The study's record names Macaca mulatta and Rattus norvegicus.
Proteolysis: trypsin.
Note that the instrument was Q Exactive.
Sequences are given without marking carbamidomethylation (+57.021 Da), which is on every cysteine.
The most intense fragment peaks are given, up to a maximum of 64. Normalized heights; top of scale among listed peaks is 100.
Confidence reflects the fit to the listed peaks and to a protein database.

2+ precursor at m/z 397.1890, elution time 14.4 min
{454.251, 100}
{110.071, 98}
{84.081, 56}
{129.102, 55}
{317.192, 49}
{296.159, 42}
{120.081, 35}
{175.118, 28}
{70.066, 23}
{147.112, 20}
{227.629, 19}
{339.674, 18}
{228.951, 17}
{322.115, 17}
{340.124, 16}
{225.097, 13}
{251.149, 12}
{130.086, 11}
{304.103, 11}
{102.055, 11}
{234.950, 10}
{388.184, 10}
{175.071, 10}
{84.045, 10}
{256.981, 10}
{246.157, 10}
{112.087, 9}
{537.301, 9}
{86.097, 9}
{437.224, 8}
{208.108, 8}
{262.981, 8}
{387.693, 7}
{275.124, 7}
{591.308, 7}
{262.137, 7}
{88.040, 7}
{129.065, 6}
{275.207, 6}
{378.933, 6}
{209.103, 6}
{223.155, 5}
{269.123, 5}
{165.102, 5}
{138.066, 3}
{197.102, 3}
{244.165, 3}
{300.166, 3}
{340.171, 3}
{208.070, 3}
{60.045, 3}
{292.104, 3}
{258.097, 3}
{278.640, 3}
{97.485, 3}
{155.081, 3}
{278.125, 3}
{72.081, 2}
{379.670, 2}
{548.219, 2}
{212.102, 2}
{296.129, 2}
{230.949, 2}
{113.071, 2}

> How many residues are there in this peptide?
The peptide is 7 residues long.

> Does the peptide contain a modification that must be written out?
Modifications to report: none.

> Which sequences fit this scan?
{"DSHHAAR": "confident"}

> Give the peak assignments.
y4 454.251
imm. H 110.071
y3 317.192
y5++ 296.159
y1 175.118
y4++ 227.629
y6++ 339.674
b3-H2O 322.115
b3 340.124
internal SH 225.097
parent-H2O++ 388.184
a2 175.071
y2 246.157
imm. R-NH3 112.087
y4-NH3 437.224
internal HH 275.124
y5 591.308
a1 88.040
internal HA 209.103
internal SH-CO 197.102
y3-NH3 300.166
imm. S 60.045
b5 548.219

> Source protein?
Myelin basic protein (MBP, A0A1D5Q723, Macaca mulatta), residues 219 to 225 (not unique: other genes encoding it, 1).

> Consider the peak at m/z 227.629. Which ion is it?
You are looking at y4++ at m/z 227.629, which corresponds to the last 4 residues (HAAR), charge 2+.

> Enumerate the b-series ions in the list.
b3 and b5.